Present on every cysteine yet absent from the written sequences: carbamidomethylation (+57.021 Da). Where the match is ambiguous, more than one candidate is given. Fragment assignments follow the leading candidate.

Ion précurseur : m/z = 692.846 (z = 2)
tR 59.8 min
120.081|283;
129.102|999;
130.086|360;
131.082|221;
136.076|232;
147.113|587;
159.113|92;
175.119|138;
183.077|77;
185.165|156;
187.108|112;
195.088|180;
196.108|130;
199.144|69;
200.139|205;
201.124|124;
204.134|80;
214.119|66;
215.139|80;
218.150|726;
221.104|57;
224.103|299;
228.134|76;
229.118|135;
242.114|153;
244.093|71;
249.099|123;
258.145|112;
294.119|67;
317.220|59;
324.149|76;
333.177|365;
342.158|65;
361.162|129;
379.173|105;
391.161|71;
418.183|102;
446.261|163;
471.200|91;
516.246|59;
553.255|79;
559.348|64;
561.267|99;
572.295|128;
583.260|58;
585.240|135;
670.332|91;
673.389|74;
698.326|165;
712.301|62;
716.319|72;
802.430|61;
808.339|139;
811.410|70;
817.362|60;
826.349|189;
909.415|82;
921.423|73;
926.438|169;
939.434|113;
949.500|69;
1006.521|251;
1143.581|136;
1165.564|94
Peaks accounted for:
y1 147.113
y2 218.150
y3 333.177
y4 446.261
y5 559.348
y6 673.389
y7 802.430
y8 949.500
y9 1006.521
y10 1143.581
y10²⁺ 572.295
b2 242.114
b3 379.173
b5 583.260
b6 712.301
b7 826.349
b8 939.434
y1-H2O 129.102
y1-NH3 130.086
y2-H2O 200.139
y2-NH3 201.124
b2-H2O 224.103
b3-H2O 361.162
b4-H2O 418.183
b7-H2O 808.339
b8-H2O 921.423
a2 214.119
internal-HG 195.088
internal-NL 228.134
internal-LD 229.118
internal-EN 244.093
internal-HGF 342.158
internal-FEN 391.161
internal-HGFE 471.200
imm(F) 120.081
Peptide: [Acetyl]-AQHGFENLLDAK [85%]
Modified residues: acetylation on the N-terminus | Elemental formula: C61H93N17O20 | Calculated monoisotopic mass: 1383.6783 Da | Matched intensity: 69% | Bonds covered: 10 of 11 | Protein match: Major outer sheath protein (TDE_0405, F7IWF6) | Precursor neutral mass: 1383.677 Da | Order taken from the database: A1-Q2

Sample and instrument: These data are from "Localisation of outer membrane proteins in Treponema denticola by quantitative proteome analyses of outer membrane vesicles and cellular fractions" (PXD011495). Origin (species): Treponema denticola ATCC 35405. Proteolysis: trypsin. Instrument and fragmentation method: Q Exactive, HCD.